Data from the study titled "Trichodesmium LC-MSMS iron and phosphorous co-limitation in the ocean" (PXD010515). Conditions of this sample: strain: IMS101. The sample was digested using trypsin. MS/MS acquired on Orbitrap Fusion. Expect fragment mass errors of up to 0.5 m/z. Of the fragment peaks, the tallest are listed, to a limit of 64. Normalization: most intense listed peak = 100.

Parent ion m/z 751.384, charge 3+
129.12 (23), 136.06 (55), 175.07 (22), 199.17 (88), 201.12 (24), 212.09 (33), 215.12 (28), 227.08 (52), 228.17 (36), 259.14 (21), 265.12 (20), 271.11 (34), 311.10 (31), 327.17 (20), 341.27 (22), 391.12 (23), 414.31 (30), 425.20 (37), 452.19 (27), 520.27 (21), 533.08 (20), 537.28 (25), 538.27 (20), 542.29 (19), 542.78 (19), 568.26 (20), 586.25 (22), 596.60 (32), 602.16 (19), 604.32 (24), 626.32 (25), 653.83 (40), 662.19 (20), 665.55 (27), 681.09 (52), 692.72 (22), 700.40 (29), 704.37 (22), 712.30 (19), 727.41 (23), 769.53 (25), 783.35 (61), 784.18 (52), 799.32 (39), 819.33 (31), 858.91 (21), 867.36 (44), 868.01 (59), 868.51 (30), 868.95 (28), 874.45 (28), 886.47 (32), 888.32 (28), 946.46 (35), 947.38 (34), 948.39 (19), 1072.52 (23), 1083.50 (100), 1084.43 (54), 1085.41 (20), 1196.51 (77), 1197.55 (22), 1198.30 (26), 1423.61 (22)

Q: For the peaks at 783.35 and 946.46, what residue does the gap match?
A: That is a gap of 163.11, so it matches tyrosine (Y) (residue mass 163.06).

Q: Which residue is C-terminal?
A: Arginine [R].

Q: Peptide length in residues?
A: The peptide has 19 residues.

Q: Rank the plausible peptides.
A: IIYEPNVNILHYEFASSSR (confidence 99%)

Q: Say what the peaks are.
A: 175.07 -> y_1, 783.35 -> y_7, 946.46 -> y_8, 1083.50 -> y_9, 542.29 -> y_9++, 1196.51 -> y_10, 1423.61 -> y_12, 819.33 -> y_14++, 867.36 -> y_15++, 227.08 -> b_2, 653.83 -> b_11++, 199.17 -> a_2, 712.30 -> y_12++ or b_6-H2O, 136.06 -> imm(Y), 1084.43 -> y_9 13C, 1197.55 -> y_10 13C

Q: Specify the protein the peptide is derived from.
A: Glycosyl transferase, family 2 (Tery_0115, Q11A62), residues 450 to 468.

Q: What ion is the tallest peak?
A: Peak at m/z 1083.50, assigned y_9: the last 9 residues (HYEFASSSR), charge 1+.

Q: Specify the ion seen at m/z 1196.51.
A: The identity of the m/z 1196.51 peak is y_10: the last 10 residues (LHYEFASSSR), charge 1+.